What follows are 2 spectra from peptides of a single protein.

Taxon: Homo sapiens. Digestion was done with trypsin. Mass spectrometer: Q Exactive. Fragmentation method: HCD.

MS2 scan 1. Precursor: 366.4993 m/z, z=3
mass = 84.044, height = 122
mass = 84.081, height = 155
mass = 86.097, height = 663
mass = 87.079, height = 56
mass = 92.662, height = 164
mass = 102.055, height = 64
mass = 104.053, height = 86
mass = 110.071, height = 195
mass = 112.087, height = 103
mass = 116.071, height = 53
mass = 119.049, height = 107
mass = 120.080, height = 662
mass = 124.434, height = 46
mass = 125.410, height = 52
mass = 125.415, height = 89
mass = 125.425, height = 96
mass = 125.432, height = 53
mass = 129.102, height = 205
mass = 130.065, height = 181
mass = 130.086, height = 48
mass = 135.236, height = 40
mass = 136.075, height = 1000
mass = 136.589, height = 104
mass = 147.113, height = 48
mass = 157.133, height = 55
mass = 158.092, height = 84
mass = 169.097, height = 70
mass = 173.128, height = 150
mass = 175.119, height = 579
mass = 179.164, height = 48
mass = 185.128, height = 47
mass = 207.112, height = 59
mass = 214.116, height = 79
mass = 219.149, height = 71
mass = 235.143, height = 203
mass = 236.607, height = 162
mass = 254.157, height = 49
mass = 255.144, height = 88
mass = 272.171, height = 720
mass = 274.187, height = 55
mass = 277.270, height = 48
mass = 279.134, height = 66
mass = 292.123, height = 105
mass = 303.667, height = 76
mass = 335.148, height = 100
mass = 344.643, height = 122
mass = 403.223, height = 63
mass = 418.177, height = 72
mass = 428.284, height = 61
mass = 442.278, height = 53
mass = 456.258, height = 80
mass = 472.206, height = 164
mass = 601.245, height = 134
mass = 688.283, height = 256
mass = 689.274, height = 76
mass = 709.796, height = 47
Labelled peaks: {"y1": 175.12, "y2": 335.15, "y3": 472.21, "y3^2": 236.61, "y4": 601.25, "y5": 688.28, "y5^2": 344.64, "y6^2": 418.18, "y1-17": 158.09, "y4-18^2": 292.12, "a2": 235.14, "immonium E-18": 84.04, "immonium E": 102.06, "immonium H": 110.07, "immonium R-17": 112.09, "immonium F": 120.08, "immonium Y": 136.08}
Match: YVFSEHC(cam)R
Certainty: confident

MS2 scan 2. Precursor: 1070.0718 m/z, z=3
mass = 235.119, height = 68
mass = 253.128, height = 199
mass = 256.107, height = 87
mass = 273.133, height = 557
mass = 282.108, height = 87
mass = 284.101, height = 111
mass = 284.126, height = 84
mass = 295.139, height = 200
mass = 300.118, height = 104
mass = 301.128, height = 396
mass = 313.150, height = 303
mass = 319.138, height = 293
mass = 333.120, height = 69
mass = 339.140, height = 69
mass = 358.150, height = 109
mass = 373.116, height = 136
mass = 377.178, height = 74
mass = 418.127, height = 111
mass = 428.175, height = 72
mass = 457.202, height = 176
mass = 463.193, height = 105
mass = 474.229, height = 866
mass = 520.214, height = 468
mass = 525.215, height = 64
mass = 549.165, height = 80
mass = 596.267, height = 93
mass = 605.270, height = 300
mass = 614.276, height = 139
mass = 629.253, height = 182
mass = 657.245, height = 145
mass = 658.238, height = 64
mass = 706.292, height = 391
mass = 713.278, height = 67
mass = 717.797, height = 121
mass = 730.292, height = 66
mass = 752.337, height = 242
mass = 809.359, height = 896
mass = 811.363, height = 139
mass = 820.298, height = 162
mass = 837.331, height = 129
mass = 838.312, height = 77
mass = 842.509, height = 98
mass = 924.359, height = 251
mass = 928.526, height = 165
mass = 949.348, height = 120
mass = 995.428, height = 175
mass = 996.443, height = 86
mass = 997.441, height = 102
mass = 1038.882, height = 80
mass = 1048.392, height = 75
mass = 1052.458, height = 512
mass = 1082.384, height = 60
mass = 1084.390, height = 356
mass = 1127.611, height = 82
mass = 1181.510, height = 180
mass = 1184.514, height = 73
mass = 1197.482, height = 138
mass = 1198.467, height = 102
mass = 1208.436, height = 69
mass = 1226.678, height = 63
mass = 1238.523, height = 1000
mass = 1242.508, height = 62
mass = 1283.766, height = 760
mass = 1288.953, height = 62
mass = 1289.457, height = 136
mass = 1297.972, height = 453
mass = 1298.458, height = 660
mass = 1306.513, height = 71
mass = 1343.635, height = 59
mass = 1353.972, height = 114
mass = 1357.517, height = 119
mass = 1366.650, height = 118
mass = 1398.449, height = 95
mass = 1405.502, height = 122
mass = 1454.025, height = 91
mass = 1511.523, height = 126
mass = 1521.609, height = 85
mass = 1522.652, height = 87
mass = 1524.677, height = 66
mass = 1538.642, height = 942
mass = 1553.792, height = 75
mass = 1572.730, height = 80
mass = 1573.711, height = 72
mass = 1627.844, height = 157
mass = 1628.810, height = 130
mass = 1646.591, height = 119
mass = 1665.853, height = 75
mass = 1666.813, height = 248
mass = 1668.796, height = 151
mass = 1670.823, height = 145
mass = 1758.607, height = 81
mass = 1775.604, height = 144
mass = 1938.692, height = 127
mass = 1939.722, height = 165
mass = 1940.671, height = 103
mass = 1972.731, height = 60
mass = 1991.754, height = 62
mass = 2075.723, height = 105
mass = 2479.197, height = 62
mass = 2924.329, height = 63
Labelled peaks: {"y2": 319.14, "y4": 463.19, "y5": 520.21, "y6": 706.29, "y7": 837.33, "y8": 924.36, "y9": 1084.39, "y10": 1197.48, "y11": 1357.52, "y13": 1646.59, "y14": 1775.60, "y15": 1938.69, "y16": 2075.72, "y20^2": 1297.97, "y22^2": 1405.50, "y23^2": 1454.03, "b6": 614.28, "y2-18": 301.13, "y20-18^2": 1288.95, "b3-18": 284.13, "b6-18": 596.27, "int SDP-18": 282.11, "int PSQ-18": 295.14, "int SDP": 300.12, "int PSQ": 313.15, "int GGSH": 339.14, "int PC(cam)D": 373.12, "int DPSQ": 428.18, "int PC(cam)DFH": 657.25, "y20-18^2 13C": 1289.46}
Match: VSDPSQPC(cam)DFHYEC(cam)EC(cam)IC(cam)SMWGGSHY
Certainty: confident

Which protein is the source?
Mucin-5B (MUC5B, Q9HC84).